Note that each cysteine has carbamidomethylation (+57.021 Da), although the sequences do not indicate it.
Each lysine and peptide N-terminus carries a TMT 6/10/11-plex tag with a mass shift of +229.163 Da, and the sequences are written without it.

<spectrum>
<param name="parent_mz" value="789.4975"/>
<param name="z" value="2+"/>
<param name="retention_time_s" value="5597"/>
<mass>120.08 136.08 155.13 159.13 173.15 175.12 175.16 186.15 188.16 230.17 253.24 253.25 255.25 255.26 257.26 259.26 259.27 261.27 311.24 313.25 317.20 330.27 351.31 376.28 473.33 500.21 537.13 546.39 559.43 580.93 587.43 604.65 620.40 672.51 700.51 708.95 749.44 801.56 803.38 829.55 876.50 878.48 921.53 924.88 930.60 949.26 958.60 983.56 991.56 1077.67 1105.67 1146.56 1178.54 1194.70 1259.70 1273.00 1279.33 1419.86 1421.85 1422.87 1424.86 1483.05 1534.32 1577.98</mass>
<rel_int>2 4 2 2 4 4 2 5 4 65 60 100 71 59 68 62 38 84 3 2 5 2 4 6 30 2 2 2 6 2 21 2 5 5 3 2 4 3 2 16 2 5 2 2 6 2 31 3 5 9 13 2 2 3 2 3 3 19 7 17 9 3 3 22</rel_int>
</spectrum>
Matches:
- KLEEFPK, 0.99
PTMs: only the fixed ones | Molecular formula: C66[13C]12H127N12[15N]3O18 | Calculated monoisotopic mass: 1576.9797 Da | Precursor mass error: +0.5 ppm | Intensity explained: 27% | Bonds covered: 6 of 6 | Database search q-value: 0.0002 | Species: Mytilus galloprovincialis | Neutral mass: 1576.980 Da
Assignments: 120.08 [imm F], 230.17 [tag ion], 376.28 [y1], 473.33 [y2], 559.43 [a1], 587.43 [b1], 620.40 [y3], 672.51 [a2], 700.51 [b2], 749.44 [y4], 801.56 [a3], 829.55 [b3], 878.48 [y5], 930.60 [a4], 958.60 [b4], 991.56 [y6], 1077.67 [a5], 1105.67 [b5], 1577.98 [precursor]

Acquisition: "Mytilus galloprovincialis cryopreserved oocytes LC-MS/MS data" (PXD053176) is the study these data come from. In terms of species, the sample is from Mytilus galloprovincialis. Recorded for this sample: material: oocytes; multiplexed conditions: seawater control, DMSO 1.5 M, ethylene glycol 1.5 M, each cryoprotectant with flash freezing or monitored slow freezing; fraction: 6. Digestion protease: trypsin. Acquisition was done on LTQ Orbitrap Elite.